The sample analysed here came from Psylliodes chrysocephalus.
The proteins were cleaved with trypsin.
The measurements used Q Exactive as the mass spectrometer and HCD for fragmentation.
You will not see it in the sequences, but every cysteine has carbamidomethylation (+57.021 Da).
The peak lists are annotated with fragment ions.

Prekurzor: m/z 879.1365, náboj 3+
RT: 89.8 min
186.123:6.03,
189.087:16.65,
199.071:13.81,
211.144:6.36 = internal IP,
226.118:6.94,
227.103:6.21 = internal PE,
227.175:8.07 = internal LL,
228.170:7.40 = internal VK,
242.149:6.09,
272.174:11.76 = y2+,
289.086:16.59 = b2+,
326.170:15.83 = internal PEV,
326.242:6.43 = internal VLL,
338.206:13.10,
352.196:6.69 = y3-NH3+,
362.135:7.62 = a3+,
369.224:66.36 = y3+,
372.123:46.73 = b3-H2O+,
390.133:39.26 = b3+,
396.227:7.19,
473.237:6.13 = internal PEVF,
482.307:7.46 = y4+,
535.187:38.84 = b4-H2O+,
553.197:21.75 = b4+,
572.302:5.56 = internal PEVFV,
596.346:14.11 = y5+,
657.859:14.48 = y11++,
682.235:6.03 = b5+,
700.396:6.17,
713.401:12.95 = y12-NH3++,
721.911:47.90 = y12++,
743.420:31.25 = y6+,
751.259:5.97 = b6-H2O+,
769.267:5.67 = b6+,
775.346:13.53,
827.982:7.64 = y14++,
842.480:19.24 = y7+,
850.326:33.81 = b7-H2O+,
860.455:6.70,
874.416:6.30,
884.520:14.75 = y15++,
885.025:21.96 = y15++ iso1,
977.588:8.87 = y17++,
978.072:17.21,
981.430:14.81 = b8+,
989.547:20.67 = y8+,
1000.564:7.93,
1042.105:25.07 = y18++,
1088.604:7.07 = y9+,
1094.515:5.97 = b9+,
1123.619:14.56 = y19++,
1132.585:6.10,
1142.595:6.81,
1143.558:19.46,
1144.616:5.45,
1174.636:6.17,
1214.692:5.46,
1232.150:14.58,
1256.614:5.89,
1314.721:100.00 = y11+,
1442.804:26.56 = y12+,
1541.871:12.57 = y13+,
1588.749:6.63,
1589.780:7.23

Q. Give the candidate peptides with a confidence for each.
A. [Acetyl]-MDTYESVLLVKPEVFVFNIPPR
Confidence in the match: 99%

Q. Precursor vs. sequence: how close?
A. Theoretical m/z = 879.1329, thus error = +4.1 ppm.

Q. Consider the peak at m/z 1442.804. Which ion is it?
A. At m/z 1442.804 the ion is y12+, which denotes the last 12 residues (KPEVFVFNIPPR), charge 1+.